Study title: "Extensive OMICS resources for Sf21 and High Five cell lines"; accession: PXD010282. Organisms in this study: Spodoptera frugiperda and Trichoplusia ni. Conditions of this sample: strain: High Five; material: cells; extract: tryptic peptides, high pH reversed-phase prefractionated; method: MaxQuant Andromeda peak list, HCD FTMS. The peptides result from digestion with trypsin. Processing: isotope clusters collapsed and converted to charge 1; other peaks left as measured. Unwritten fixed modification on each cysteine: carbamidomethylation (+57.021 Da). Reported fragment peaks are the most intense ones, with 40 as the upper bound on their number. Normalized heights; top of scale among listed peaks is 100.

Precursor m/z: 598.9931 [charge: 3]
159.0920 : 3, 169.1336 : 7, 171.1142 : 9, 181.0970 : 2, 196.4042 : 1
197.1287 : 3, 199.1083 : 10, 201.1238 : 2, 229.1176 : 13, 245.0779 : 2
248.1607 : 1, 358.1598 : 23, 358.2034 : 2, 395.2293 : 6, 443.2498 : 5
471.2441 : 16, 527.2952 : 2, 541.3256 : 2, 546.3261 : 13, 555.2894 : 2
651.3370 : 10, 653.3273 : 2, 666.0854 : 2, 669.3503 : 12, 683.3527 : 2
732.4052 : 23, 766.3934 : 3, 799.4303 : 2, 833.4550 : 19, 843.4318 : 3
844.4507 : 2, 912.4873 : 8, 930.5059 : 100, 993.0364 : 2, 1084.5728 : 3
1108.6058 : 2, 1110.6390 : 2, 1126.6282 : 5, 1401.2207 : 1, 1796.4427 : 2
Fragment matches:
m/z 248.1607: y2 +TK
m/z 546.3261: y5 +GLQ
m/z 732.4052: y6 +W
m/z 833.4550: y7 +T
m/z 930.5059: y8 +P
m/z 1126.6282: y10 +PV
m/z 229.1176: b2 +LD
m/z 358.1598: b3 +E
m/z 471.2441: b4 +I
m/z 669.3503: b6 +PT
m/z 766.3934: b7 +P
m/z 358.2034: y3-H2O
m/z 912.4873: y8-H2O
m/z 1108.6058: y10-H2O
m/z 651.3370: b6-H2O
m/z 201.1238: a2
m/z 443.2498: a4
m/z 169.1336: internal-PV-CO
m/z 171.1142: internal-GL
m/z 181.0970: internal-PT-H2O
m/z 197.1287: internal-PV
m/z 199.1083: internal-PT
m/z 245.0779: internal-DE
m/z 395.2293: internal-PTPV
m/z 555.2894: internal-PTWGL
m/z 683.3527: internal-PTWGLQ
m/z 159.0920: immonium W
Best candidate: LDEIPTPVPTWGLQTK - 99%
Formula: C83H131N19O25; Mass error: +0.6 ppm; Share of listed intensity explained: 93%; Bonds covered: 10 of 15; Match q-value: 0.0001